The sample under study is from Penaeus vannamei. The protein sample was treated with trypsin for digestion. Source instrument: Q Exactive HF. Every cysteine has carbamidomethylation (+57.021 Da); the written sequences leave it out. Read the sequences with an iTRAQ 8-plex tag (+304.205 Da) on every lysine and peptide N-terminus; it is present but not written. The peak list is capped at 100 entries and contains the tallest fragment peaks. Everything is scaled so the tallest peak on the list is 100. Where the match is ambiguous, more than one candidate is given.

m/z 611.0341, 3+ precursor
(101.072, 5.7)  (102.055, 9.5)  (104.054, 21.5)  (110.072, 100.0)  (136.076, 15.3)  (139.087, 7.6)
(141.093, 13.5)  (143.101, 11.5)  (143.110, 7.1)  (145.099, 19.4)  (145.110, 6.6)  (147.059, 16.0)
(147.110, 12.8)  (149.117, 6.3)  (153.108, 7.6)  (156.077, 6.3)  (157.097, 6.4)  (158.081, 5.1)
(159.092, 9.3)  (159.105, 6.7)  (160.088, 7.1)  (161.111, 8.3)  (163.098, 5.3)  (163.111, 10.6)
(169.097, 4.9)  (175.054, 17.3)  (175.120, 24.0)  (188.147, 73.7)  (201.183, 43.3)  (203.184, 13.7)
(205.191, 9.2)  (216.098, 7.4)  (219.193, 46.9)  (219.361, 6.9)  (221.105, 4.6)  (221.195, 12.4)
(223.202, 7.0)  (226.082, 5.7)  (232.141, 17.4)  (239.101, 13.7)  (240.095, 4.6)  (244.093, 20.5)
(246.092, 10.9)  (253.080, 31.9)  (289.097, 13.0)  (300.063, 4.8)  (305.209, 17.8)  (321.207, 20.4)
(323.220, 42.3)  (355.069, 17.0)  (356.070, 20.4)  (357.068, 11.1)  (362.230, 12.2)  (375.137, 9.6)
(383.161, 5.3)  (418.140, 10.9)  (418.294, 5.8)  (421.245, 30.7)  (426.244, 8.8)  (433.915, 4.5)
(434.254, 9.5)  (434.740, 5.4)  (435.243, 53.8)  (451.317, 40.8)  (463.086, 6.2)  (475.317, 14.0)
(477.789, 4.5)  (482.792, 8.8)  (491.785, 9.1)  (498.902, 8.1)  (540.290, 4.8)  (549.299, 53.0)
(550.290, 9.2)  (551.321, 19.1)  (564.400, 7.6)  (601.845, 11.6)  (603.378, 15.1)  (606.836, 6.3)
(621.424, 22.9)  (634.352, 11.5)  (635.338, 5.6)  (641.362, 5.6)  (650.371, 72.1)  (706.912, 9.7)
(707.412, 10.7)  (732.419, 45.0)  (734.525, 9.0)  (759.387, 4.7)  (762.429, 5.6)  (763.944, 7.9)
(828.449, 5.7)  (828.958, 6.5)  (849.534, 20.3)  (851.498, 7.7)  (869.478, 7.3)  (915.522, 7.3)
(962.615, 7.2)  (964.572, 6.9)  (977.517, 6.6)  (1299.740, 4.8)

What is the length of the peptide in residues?
Number of residues: 11.

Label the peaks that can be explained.
101.07  imm. Q
102.06  imm. E
110.07  imm. H
362.23  b1
435.24  b5^2
451.32  y1
475.32  b2
491.79  b6^2
540.29  b7-H2O^2
549.30  b7^2
564.40  y2
603.38  b3
621.42  y3
634.35  b9^2
732.42  b4
849.53  y5
869.48  b5
962.62  y6

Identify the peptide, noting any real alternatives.
GIQEHIDLGIK
Probability correct: 99%